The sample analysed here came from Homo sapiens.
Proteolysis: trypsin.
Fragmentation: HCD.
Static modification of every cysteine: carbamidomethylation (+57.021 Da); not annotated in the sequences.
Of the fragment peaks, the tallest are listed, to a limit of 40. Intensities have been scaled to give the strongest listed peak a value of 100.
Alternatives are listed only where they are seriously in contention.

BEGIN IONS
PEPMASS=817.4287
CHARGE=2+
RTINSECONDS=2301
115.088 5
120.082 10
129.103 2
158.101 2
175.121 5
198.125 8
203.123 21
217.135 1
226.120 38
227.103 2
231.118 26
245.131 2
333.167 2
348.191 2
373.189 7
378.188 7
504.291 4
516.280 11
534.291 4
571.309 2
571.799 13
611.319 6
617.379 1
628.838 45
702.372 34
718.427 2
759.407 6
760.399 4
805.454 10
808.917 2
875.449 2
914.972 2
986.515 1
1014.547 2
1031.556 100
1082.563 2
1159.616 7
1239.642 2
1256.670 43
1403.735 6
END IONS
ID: MVFPQPESTLSNKR
Estimated probability: 0.99
Mods: none; Elemental formula: C71H116N20O22S; Monoisotopic mass: 1632.8294 Da; Error: +8.2 ppm; Backbone bonds with an ion: 9 of 13; Observed mass: 1632.843 Da; Order not shown by the fragments: M1-V2, P6-E7, S11-K13
Fragment annotation:
120.082 F immonium
175.121 y1+
198.125 internal-PQ-CO
203.123 a2+
217.135 internal-FP-CO
226.120 internal-PQ
227.103 internal-PE
231.118 b2+
245.131 internal-FP
373.189 internal-FPQ
378.188 b3+
504.291 y4+
516.280 y9++
571.309 y10-H2O++
571.799 y10-NH3++
617.379 y5+
628.838 y11++
702.372 y12++
718.427 y6+
805.454 y7+
808.917 prec-NH3++
1031.556 y9+
1159.616 y10+
1239.642 y11-NH3+
1256.670 y11+
1403.735 y12+